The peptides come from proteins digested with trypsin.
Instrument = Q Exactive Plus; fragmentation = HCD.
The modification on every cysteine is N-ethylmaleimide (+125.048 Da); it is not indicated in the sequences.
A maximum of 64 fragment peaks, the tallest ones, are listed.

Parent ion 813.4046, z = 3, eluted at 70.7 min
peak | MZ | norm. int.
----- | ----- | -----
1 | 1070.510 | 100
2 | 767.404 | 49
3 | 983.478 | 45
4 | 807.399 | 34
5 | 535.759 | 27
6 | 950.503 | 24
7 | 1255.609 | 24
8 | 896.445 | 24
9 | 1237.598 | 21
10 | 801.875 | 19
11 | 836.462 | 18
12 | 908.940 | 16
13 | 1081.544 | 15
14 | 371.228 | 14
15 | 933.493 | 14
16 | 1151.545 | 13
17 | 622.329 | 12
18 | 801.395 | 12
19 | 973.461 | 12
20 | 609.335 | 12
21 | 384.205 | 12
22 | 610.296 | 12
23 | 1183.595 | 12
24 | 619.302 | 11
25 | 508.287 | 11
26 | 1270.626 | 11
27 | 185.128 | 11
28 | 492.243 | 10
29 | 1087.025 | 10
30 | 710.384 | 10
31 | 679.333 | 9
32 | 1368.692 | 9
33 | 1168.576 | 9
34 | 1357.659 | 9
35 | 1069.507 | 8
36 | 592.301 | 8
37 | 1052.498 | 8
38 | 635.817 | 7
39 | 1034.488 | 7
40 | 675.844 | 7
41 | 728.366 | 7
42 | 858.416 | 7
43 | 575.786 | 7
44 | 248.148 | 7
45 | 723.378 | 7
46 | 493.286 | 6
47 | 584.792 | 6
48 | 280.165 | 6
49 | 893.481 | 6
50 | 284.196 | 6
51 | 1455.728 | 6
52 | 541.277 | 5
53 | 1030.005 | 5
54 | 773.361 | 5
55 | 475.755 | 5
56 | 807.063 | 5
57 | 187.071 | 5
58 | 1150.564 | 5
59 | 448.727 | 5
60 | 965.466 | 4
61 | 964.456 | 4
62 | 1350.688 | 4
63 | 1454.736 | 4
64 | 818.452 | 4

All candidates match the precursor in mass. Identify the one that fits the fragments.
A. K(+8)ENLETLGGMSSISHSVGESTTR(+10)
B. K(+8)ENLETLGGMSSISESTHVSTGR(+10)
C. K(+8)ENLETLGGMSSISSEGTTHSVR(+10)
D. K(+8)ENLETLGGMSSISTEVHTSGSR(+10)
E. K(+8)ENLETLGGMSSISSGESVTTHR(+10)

C

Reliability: 0.99
Annotated peaks:
  185.128 y1
  187.071 int. EG
  248.148 b2-H2O
  284.196 y2
  371.228 y3
  384.205 y7++
  448.727 y8++
  475.755 b9++
  492.243 y9++
  493.286 b4
  508.287 y4
  535.759 y10++
  541.277 b10++
  575.786 b11-H2O++
  584.792 b11++
  592.301 y11++
  609.335 y5
  619.302 b12-H2O++
  622.329 b5
  635.817 y12++
  675.844 b13-H2O++
  679.333 y13++
  710.384 y6
  723.378 b6
  728.366 b14++
  767.404 y7
  773.361 y15++
  801.875 y16++
  807.399 precursor-H2O+++
  818.452 b7-H2O
  836.462 b7
  858.416 y17++
  893.481 b8
  896.445 y8
  908.940 y18++
  950.503 b9
  964.456 y19-H2O++
  965.466 y9-H2O
  973.461 y19++
  983.478 y9
  1030.005 y20++
  1034.488 b20++
  1052.498 y10-H2O
  1070.510 y10
  1081.544 b10
  1087.025 y21++
  1150.564 b11-H2O
  1151.545 y22++
  1168.576 b11
  1183.595 y11
  1237.598 b12-H2O
  1255.609 b12
  1270.626 y12
  1350.688 b13-H2O
  1357.659 y13
  1368.692 b13
  1455.728 b14